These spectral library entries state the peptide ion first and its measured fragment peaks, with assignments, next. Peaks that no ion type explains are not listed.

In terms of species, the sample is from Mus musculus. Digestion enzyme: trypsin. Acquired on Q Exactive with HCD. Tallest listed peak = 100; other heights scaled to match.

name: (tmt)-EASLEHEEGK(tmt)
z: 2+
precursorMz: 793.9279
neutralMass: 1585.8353
ms2:
  110.072: 20  # imm. H
  230.171: 100  # tag ion
  267.109: 7  # int. EH
  331.219: 22  # a1
  359.213: 41  # b1
  376.276: 23  # y1
  402.256: 9  # a2
  430.251: 32  # b2
  433.298: 62  # y2
  489.289: 8  # a3
  499.272: 8  # b3-H2O
  517.283: 40  # b3
  562.338: 33  # y3
  602.372: 12  # a4
  612.357: 7  # b4-H2O
  630.367: 21  # b4
  673.374: 8  # y4-H2O
  691.383: 26  # y4
  731.414: 7  # a5
  759.410: 39  # b5
  828.443: 29  # y5
  896.464: 16  # b6
  957.488: 4  # y6
  1025.514: 13  # b7
  1154.554: 4  # b8
ID confidence: 99%

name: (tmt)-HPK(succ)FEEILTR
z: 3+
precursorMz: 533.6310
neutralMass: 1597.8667
ms2:
  102.056: 4  # imm. E
  110.072: 12  # imm. H
  112.087: 3  # imm. R-NH3
  120.081: 21  # imm. F
  157.109: 3  # y1-H2O
  158.092: 9  # y1-NH3
  175.119: 25  # y1
  184.118: 4  # b1²⁺
  215.140: 5  # int. LT
  230.170: 100  # tag ion
  241.082: 2  # int. EE-H2O
  243.134: 3  # int. EI
  249.124: 5  # int. FE-CO
  259.093: 4  # int. EE
  259.140: 8  # y2-NH3
  276.167: 8  # y2
  277.118: 8  # int. FE
  298.176: 8  # int. PK(succ)-CO
  326.171: 14  # int. PK(succ)
  339.234: 41  # a1
  346.700: 9  # b3²⁺
  354.166: 3  # int. EEI-H2O
  367.229: 91  # b1
  372.176: 3  # int. EEI
  372.224: 4  # y3-NH3
  389.250: 8  # y3
  406.162: 7  # int. FEE
  473.240: 3  # int. PK(succ)F
  502.336: 18  # y4
  613.368: 6  # y5-H2O
  631.378: 18  # y5
  692.395: 4  # b3
  742.411: 5  # y6-H2O
  760.419: 14  # y6
  907.489: 23  # y7
  1135.597: 3  # y8
ID confidence: 90%